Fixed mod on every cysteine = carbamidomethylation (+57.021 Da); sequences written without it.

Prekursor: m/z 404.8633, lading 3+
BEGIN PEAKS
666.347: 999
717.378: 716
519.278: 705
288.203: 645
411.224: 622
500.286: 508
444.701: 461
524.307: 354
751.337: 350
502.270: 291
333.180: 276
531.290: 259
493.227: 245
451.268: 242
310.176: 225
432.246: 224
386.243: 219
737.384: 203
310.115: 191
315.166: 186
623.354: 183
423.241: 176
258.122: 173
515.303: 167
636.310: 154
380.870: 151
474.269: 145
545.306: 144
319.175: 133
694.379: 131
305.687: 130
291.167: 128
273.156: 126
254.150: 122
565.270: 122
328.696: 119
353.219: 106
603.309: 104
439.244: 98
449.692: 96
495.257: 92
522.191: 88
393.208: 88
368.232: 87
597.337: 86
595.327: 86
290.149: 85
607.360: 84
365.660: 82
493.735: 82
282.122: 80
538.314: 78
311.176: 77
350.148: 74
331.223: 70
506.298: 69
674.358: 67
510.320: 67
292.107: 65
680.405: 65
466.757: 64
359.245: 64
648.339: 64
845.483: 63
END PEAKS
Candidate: LNPHDAAGFDR - 90%
Modified residues: none; Chemical formula: C52H77N17O17; Calculated mass: 1211.5683 Da; Cleavages seen: 6 of 10; Source protein: Polyketide synthase (BHS09_21200, A0AAE6G1J0); Protein's organism: Myxococcus xanthus; Order not shown by the fragments: L1-N2, A7-F9, D10-R11
Assigned peaks: 290.149 is y2 | 444.701 is y8^2 | 493.227 is y9^2 | 565.270 is y5 | 636.310 is y6 | 751.337 is y7

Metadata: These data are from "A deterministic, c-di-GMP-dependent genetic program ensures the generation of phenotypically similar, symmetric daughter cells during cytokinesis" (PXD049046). The specimen is from Myxococcus xanthus. Cleavage enzyme: trypsin. The spectra come from Orbitrap Exploris 480, and fragmentation was by HCD.